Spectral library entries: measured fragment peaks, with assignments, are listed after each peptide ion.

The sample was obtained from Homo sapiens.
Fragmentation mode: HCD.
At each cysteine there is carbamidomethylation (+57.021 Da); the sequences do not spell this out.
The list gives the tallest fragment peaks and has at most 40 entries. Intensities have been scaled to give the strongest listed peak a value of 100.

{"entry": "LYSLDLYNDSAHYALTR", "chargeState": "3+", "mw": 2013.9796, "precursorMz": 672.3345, "peaks": [[129.102, 5], [136.076, 100, "imm(Y)"], [173.129, 22, "int. SL-CO"], [175.119, 11, "y(1)"], [201.123, 27, "int. SL"], [216.098, 4], [229.118, 11, "int. LD"], [249.160, 73, "a(2)"], [251.103, 6, "int. YS"], [270.181, 5], [276.167, 8, "y(2)"], [277.155, 24, "b(2)"], [298.140, 4, "int. SLD-H2O"], [316.150, 45, "int. SLD"], [346.176, 13, "b(3)-H2O"], [364.187, 8, "b(3)"], [380.709, 7, "y(6)^2"], [383.266, 5], [389.251, 8, "y(3)"], [401.239, 4], [429.234, 5, "int. SLDL"], [460.288, 16, "y(4)"], [479.213, 5, "int. YSLD"], [517.257, 5, "y(9)^2"], [574.279, 11, "y(10)^2"], [623.351, 25, "y(5)"], [655.810, 15, "y(11)^2"], [712.352, 8, "y(12)^2"], [760.409, 22, "y(6)"], [769.866, 6, "y(13)^2"], [831.448, 13, "y(7)"], [869.920, 4, "y(15)^2"], [918.480, 24, "y(8)"], [1033.508, 19, "y(9)"], [1130.530, 5, "y(10)-NH3"], [1147.550, 37, "y(10)"], [1310.612, 29, "y(11)"], [1321.584, 4], [1423.695, 5, "y(12)"], [1538.727, 5, "y(13)"]]}
Estimated confidence: confident, 99%

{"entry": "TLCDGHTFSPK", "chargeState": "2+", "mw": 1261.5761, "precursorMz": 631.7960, "peaks": [[129.102, 8, "y(1)-H2O"], [133.043, 17, "imm(C(cam))"], [143.118, 4], [147.113, 9, "y(1)"], [175.119, 3], [187.144, 100, "a(2)"], [199.180, 5], [215.139, 13, "b(2)"], [226.155, 8, "y(2)-H2O"], [227.175, 6], [244.165, 27, "y(2)"], [276.065, 4, "int. CD"], [315.129, 3], [316.133, 3], [331.197, 10, "y(3)"], [442.150, 5], [470.144, 6, "int. CDGH"], [478.265, 5, "y(4)"], [512.226, 3], [515.725, 5, "y(9)-H2O^2"], [516.219, 5, "y(9)-NH3^2"], [524.729, 11, "y(9)^2"], [530.237, 5], [571.193, 5], [579.313, 11, "y(5)"], [581.270, 4, "y(10)^2"], [615.275, 4], [645.261, 4], [656.284, 3, "a(6)"], [684.279, 3, "b(6)"], [700.253, 4], [716.375, 4, "y(6)"], [718.259, 6], [773.393, 10, "y(7)"], [785.328, 4, "b(7)"], [787.279, 8], [805.292, 9], [888.421, 14, "y(8)"], [1030.438, 5, "y(9)-H2O"], [1048.451, 24, "y(9)"]]}
Estimated confidence: confident, 99%